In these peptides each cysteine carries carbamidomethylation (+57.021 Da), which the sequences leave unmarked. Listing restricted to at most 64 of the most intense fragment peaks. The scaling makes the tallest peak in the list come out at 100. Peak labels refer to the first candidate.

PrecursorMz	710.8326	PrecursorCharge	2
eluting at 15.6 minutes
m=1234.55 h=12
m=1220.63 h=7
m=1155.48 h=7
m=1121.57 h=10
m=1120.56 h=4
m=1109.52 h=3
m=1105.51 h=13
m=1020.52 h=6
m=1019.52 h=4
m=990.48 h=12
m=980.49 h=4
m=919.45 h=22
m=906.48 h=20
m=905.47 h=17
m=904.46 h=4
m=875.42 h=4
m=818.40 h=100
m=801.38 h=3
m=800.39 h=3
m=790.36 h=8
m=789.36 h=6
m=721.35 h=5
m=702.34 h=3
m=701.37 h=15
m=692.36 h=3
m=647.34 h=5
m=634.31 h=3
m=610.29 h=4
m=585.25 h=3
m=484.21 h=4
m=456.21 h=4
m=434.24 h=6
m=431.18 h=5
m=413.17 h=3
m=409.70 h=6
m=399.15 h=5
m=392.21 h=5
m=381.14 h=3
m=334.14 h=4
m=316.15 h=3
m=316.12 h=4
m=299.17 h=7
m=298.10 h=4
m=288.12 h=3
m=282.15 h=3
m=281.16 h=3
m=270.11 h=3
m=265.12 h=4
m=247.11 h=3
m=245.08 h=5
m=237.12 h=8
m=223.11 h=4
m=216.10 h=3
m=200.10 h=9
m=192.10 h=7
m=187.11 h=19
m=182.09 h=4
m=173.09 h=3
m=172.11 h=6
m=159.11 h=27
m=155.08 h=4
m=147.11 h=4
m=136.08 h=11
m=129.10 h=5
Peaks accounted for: 818.40 (y8), 159.11 (a2), 919.45 (y9), 187.11 (b2), 1105.51 (y11), 990.48 (y10), 1234.55 (y12), 409.70 (y8++), 434.24 (y4), 721.35 (y7), 431.18 (b4), 245.08 (int ED), 316.12 (int EDA), 298.10 (int EDA-H2O), 155.08 (int AT-H2O), 456.21 (int PSAEA), 484.21 (b5-H2O), 800.39 (y8-H2O), 634.31 (y6), 585.25 (b6-H2O), 801.38 (y8-NH3), 270.11 (int DAT-H2O), 288.12 (int DAT), 413.17 (b4-H2O), 173.09 (int AT), 316.15 (b3)
Candidate: SVEDATPSAEATSR [almost certain]
Modified residues: none
Chemical formula: C56H93N17O26
Mass error: +2.0 ppm
Intensity explained: 55%
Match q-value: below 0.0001
Residues the ladder does not order: S1-V2, A9-E10, A11-R14

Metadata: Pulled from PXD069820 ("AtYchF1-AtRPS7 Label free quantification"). Sampled organism(s): Arabidopsis thaliana. Sample details: material: whole seedlings; time: 11 days old. The peptides come from proteins digested with trypsin. Peptides were fragmented with HCD and the spectra were recorded on Orbitrap Fusion Lumos.